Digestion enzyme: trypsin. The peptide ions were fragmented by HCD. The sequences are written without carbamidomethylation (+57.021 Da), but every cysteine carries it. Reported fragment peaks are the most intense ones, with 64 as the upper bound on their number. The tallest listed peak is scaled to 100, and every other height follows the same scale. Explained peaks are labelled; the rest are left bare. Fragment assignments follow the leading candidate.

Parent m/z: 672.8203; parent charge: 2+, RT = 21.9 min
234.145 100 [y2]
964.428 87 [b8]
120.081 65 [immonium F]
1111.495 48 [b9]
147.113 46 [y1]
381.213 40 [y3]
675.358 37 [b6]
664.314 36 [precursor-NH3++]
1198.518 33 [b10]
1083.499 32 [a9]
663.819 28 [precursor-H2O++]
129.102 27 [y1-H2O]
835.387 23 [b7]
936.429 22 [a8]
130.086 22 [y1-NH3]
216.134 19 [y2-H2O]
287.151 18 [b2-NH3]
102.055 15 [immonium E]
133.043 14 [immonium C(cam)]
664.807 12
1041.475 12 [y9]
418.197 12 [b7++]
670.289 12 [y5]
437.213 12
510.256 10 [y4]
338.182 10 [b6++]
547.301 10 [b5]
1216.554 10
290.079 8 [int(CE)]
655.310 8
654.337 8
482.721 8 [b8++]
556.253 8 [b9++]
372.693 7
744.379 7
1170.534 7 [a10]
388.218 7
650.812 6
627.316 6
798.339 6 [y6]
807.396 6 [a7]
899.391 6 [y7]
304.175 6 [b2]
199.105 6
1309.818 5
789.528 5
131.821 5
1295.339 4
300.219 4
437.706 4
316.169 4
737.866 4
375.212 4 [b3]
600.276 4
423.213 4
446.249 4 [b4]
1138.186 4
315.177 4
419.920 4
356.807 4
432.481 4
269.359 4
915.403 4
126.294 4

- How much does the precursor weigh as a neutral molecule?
  From (m/z − 1.00728) × 2 we get 1343.626 Da.

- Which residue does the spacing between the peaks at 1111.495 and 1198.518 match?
  For a gap of 87.023, the match is serine (S), with residue mass 87.032.

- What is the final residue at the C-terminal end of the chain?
  It is lysine (K).

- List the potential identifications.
  1. FRAATQCEFSK (0.99)

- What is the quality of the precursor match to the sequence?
  Calculated m/z 672.8219 implies an error of -2.4 ppm.

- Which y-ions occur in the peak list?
  y1, y2, y3, y4, y5, y6, y7 and y9.